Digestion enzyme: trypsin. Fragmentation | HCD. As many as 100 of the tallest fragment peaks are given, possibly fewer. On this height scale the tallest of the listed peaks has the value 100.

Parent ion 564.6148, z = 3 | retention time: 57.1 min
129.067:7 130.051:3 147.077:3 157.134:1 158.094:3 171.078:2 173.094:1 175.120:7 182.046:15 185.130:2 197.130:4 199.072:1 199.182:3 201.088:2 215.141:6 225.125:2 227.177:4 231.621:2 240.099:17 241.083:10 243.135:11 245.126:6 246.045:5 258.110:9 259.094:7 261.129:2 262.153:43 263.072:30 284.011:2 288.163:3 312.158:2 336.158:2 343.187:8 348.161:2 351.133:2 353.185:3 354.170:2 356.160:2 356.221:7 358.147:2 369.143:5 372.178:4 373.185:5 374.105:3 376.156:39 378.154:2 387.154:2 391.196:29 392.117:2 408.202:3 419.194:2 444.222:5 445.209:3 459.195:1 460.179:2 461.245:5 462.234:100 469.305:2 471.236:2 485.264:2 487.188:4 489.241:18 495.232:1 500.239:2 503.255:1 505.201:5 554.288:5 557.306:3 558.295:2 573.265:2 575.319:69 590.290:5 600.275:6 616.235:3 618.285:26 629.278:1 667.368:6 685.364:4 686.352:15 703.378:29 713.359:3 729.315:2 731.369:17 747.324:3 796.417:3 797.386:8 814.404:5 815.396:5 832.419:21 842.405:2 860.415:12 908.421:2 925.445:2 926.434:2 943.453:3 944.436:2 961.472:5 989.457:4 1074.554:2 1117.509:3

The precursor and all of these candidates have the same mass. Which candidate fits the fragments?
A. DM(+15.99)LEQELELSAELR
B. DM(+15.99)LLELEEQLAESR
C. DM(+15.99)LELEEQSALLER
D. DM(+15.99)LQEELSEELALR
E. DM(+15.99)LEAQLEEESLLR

Result: B, DM(+15.99)LLELEEQLAESR.

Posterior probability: 99%
Peak annotations: 157.13 int. LA-CO, 158.09 y1-NH3, 173.09 int. AE-CO, 175.12 y1, 185.13 int. LA, 199.07 b2-CH4SO, 199.18 int. LL-CO, 201.09 int. AE, 215.14 int. LE-CO, 225.13 int. LE-H2O, 227.18 int. LL, 231.62 y4 2+, 240.10 int. EQ-H2O, 241.08 int. EE-H2O, 243.14 int. LE, 245.13 y2-NH3, 258.11 int. EQ, 259.09 int. EE, 261.13 int. M(+15.99)L, 262.15 y2, 263.07 b2, 288.16 y5 2+, 312.16 b3-CH4SO, 343.19 y6-H2O 2+, 348.16 a3, 354.17 int. ELE-H2O, 356.22 int. LLE, 358.15 b3-H2O, 369.14 int. EEQ-H2O, 372.18 int. ELE, 373.19 y3-H2O, 376.16 b3, 387.15 int. EEQ, 391.20 y3, 408.20 y7-NH3 2+, 444.22 y4-H2O, 445.21 y4-NH3, 461.25 a4, 462.23 y4, 469.31 int. LLEL, 485.26 int. LELE, 489.24 b4, 500.24 int. LEEQ, 503.26 int. M(+15.99)LLE, 554.29 b5-CH4SO, 557.31 y5-H2O, 558.30 y5-NH3, 575.32 y5, 590.29 a5, 600.28 b5-H2O, 618.29 b5, 667.37 b6-CH4SO, 685.36 y6-H2O, 686.35 y6-NH3, 703.38 y6, 713.36 b6-H2O, 731.37 b6, 796.42 b7-CH4SO, 814.40 y7-H2O, 815.40 y7-NH3, 832.42 y7, 842.41 b7-H2O, 860.42 b7, 943.45 y8-H2O, 944.44 y8-NH3, 961.47 y8, 989.46 b8, 1074.55 y9, 1117.51 b9